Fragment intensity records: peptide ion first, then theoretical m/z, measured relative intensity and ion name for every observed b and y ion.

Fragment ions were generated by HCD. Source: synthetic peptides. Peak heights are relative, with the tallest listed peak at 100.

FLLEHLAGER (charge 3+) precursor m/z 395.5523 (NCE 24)
175.119 = 7% <y1>
261.160 = 16% <b2>
320.676 = 2% <b5²⁺>
341.685 = 100% <y6²⁺>
361.183 = 13% <y3>
406.206 = 23% <y7²⁺>
432.220 = 36% <y4>
462.749 = 95% <y8²⁺>
519.291 = 43% <y9²⁺>
545.304 = 22% <y5>
640.345 = 2% <b5>
682.363 = 12% <y6>
811.406 = 6% <y7>

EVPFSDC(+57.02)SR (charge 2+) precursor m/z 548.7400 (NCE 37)
175.119 = 8% <y1>
229.118 = 6% <b2>
262.151 = 3% <y2>
422.182 = 33% <y3>
434.685 = 29% <y7²⁺>
537.209 = 13% <y4>
624.241 = 100% <y5>
771.309 = 90% <y6>
868.362 = 66% <y7>

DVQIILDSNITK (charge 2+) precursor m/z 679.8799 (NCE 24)
147.113 = 6% <y1>
215.103 = 20% <b2>
248.160 = 11% <y2>
343.161 = 95% <b3>
361.245 = 2% <y3>
452.261 = 2% <y8²⁺>
456.245 = 70% <b4>
475.287 = 6% <y4>
562.320 = 15% <y5>
569.329 = 33% <b5>
572.832 = 24% <y10²⁺>
677.346 = 50% <y6>
682.413 = 12% <b6>
790.430 = 83% <y7>
797.440 = 2% <b7>
884.472 = 2% <b8>
903.515 = 100% <y8>
1016.599 = 50% <y9>
1111.599 = 5% <b10>
1144.657 = 11% <y10>
1212.647 = 2% <b11>

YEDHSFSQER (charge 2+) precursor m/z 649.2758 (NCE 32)
175.119 = 20% <y1>
293.113 = 9% <b2>
304.162 = 4% <y2>
408.140 = 6% <b3>
432.220 = 4% <y3>
445.709 = 35% <y7²⁺>
503.223 = 31% <y8²⁺>
519.252 = 21% <y4>
545.199 = 10% <b4>
567.744 = 17% <y9²⁺>
632.231 = 7% <b5>
666.321 = 44% <y5>
753.353 = 100% <y6>
866.332 = 2% <b7>
890.411 = 26% <y7>
1005.438 = 32% <y8>
1123.433 = 3% <b9>
1134.481 = 4% <y9>

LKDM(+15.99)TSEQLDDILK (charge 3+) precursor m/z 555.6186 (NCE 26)
147.113 = 17% <y1>
242.186 = 13% <b2>
260.197 = 14% <y2>
303.152 = 5% <b5²⁺>
346.668 = 8% <b6²⁺>
357.213 = 2% <b3>
358.713 = 11% <y6²⁺>
373.281 = 8% <y3>
411.189 = 21% <b7²⁺>
422.742 = 12% <y7²⁺>
475.218 = 23% <b8²⁺>
487.264 = 2% <y8²⁺>
488.308 = 16% <y4>
504.249 = 9% <b4>
530.780 = 2% <y9²⁺>
531.760 = 5% <b9²⁺>
581.304 = 1% <y10²⁺>
589.274 = 2% <b10²⁺>
603.335 = 96% <y5>
605.296 = 14% <b5>
646.787 = 5% <b11²⁺>
692.328 = 17% <b6>
703.329 = 3% <b12²⁺>
712.335 = 2% <y12²⁺>
716.419 = 100% <y6>
776.382 = 10% <y13²⁺>
821.371 = 26% <b7>
844.477 = 42% <y7>
949.430 = 23% <b8>
973.520 = 11% <y8>
1060.552 = 2% <y9>
1292.568 = 1% <b11>

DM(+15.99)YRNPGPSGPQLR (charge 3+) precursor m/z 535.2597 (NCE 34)
175.119 = 41% <y1>
257.161 = 11% <y4²⁺>
263.070 = 14% <b2>
285.672 = 3% <y5²⁺>
288.203 = 6% <y2>
348.642 = 16% <b5²⁺>
377.714 = 47% <y7²⁺>
397.169 = 3% <b6²⁺>
406.225 = 4% <y8²⁺>
416.262 = 6% <y3>
425.679 = 18% <b7²⁺>
454.751 = 18% <y9²⁺>
511.773 = 2% <y10²⁺>
513.314 = 31% <y4>
570.336 = 45% <y5>
582.234 = 7% <b4>
589.823 = 12% <y11²⁺>
657.368 = 60% <y6>
671.355 = 51% <y12²⁺>
696.277 = 65% <b5>
754.421 = 100% <y7>
811.442 = 17% <y8>
850.351 = 25% <b7>
908.495 = 4% <y9>
1022.538 = 1% <y10>

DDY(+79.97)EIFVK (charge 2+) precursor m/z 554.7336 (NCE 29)
147.113 = 83% <y1>
231.061 = 28% <b2>
246.181 = 51% <y2>
393.250 = 100% <y3>
474.091 = 24% <b3>
497.220 = 12% <y7²⁺>
506.334 = 31% <y4>
603.133 = 49% <b4>
635.376 = 35% <y5>
716.217 = 18% <b5>
863.286 = 7% <b6>
878.406 = 76% <y6>
993.433 = 13% <y7>

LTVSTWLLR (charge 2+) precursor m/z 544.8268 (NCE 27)
175.119 = 7% <y1>
215.139 = 54% <b2>
288.203 = 8% <y2>
314.207 = 2% <b3>
344.711 = 3% <y5²⁺>
401.239 = 3% <b4>
401.287 = 9% <y3>
437.761 = 5% <y7²⁺>
587.366 = 21% <y4>
688.414 = 27% <y5>
775.446 = 97% <y6>
874.515 = 100% <y7>
975.562 = 28% <y8>